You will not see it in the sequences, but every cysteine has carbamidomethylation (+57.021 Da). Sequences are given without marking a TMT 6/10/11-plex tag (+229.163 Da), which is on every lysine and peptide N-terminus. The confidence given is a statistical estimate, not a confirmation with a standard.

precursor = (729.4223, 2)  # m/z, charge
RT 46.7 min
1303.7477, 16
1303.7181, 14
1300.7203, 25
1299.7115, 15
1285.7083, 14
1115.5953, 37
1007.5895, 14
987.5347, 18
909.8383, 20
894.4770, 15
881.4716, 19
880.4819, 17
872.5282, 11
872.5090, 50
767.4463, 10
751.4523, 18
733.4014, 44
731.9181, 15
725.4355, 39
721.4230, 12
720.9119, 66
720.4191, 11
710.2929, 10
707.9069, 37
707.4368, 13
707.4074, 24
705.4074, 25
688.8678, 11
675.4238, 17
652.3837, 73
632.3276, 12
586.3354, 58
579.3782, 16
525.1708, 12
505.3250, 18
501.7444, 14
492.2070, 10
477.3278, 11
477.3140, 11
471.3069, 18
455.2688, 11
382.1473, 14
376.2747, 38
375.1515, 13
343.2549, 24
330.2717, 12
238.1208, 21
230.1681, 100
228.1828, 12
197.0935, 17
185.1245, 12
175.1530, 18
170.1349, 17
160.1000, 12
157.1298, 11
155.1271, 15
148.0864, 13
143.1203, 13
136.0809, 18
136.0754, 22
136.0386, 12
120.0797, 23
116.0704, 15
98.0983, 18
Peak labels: y(1) = 376.2747, y(2) = 477.3278, y(4) = 725.4355, y(5) = 872.5090, y(6) = 987.5347, y(7) = 1115.5953, b(1) = 343.2549, b(2) = 471.3069, b(3) = 586.3354, b(4) = 733.4014, b(5) = 880.4819, y(4)-H2O = 707.4368, parent-H2O^2+ = 720.4191, parent-NH3^2+ = 720.9119, imm(F) = 120.0797, intact tag = 230.1681
Proposed sequence: LQDFFTTK (prob. 0.99)
Mass error: -2.1 ppm
Bonds covered: 7 of 7
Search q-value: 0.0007
From protein: Tr-type G domain-containing protein (HaLaN_22980, A0A6A0A0S6)
Location: 133-140
Stretches of unproven order: none

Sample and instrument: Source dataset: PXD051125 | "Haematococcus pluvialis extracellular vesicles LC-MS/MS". Sample details: organism: Haematococcus pluvialis; material: extracellular vesicles from culture medium; treatment: high light (350 µmol/m2/s) and sodium acetate (45 mM) stress; extract: exosome protein extraction kit, tryptic peptides; method: TMT labelling, HPLC fractionation, LC-MS/MS. The peptides come from proteins digested with trypsin.